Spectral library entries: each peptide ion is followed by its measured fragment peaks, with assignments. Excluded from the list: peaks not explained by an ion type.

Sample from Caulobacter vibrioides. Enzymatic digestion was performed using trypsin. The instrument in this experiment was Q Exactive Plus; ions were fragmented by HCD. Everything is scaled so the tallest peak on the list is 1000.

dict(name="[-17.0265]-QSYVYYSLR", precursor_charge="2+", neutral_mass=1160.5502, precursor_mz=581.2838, masses=[86.097, 136.076, 175.119, 375.236, 461.208, 538.299, 701.359], heights=[474, 1000, 166, 395, 152, 435, 801], ion=["imm. L/I", "imm. Y", "y1", "y3", "b4", "y4", "y5"])
Estimated confidence: 0.99

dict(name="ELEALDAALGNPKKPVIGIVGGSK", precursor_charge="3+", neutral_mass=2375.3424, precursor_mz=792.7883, masses=[215.139, 225.123, 243.134, 348.188, 354.165, 372.177, 425.203, 443.215, 447.256, 538.290, 725.939, 782.481, 818.000, 853.513, 854.021, 911.028, 926.564, 967.567, 1003.095, 1054.653, 1067.615, 1279.813, 1450.881], heights=[1000, 382, 407, 232, 505, 127, 374, 114, 118, 80, 254, 262, 306, 279, 467, 800, 401, 440, 513, 88, 339, 229, 92], ion=["a2", "b2-18", "b2", "y4", "b3-18", "b3", "b4-18", "b4", "y5", "b5-18", "y15^2+", "y16^2+", "y17^2+", "y18^2+", "y18^2+ iso1", "y19^2+", "y10", "y20^2+", "y21^2+", "y11", "y22^2+", "y13", "y15"])
Estimated confidence: 0.99

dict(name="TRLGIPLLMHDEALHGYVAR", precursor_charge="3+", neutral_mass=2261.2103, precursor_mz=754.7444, masses=[175.119, 241.130, 246.156, 253.093, 269.106, 319.704, 345.224, 351.687, 358.153, 376.245, 384.135, 411.229, 432.789, 508.286, 513.352, 541.346, 565.309, 565.785, 624.353, 634.312, 688.873, 699.835, 702.368, 707.360, 724.389, 749.076, 751.481, 780.931, 815.445, 836.568, 861.450, 864.568, 886.493, 967.609, 995.607, 1015.535, 1130.555, 1247.689, 1267.618, 1398.666], heights=[554, 105, 97, 304, 70, 366, 429, 375, 64, 80, 75, 87, 86, 86, 87, 438, 734, 101, 479, 562, 646, 255, 1000, 75, 587, 264, 611, 217, 437, 246, 101, 819, 284, 329, 896, 523, 819, 80, 447, 215], ion=["y1", "b2-17", "y2", "internal-HD", "internal-MH", "b6^2+", "y3", "y6^2+", "internal-HGY", "b7^2+", "internal-MHD", "b4-17", "b8^2+", "y4", "a5", "b5", "y5", "y10^2+", "b11^2+", "y11^2+", "b12^2+", "y12^2+", "y6", "internal-PLLMHD", "b13^2+", "precursor-17^3+", "b7", "b14^2+", "y7", "a8", "y15^2+", "b8", "y8", "a9", "b9", "y9", "y10", "b11", "y11", "y12"])
Estimated confidence: 0.99

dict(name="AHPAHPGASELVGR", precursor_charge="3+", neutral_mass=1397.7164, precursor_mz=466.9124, masses=[102.055, 110.072, 155.081, 158.092, 175.118, 181.108, 209.103, 226.117, 232.141, 306.154, 361.182, 443.236, 444.289, 502.768, 595.810, 660.366, 788.421, 885.480], heights=[40, 1000, 68, 57, 178, 291, 816, 54, 122, 222, 57, 115, 44, 74, 66, 64, 187, 559], ion=["imm. E", "imm. H", "internal-PG", "y1-17", "y1", "a2", "b2", "internal-PGA", "y2", "b3", "b8-18^2+", "y9^2+", "y4", "y10-18^2+", "y12^2+", "y6", "y8", "y9"])
Estimated confidence: 0.99

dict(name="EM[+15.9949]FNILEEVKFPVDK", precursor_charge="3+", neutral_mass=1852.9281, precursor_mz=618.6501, masses=[129.102, 259.075, 262.118, 262.142, 458.262, 602.334, 605.333, 733.427, 789.434, 961.530], heights=[794, 1000, 598, 298, 791, 251, 296, 204, 229, 201], ion=["y1-18", "b2-18", "internal-FN", "y2", "y4", "y10^2+", "y5", "y6", "y13^2+", "y8"])
Estimated confidence: 0.99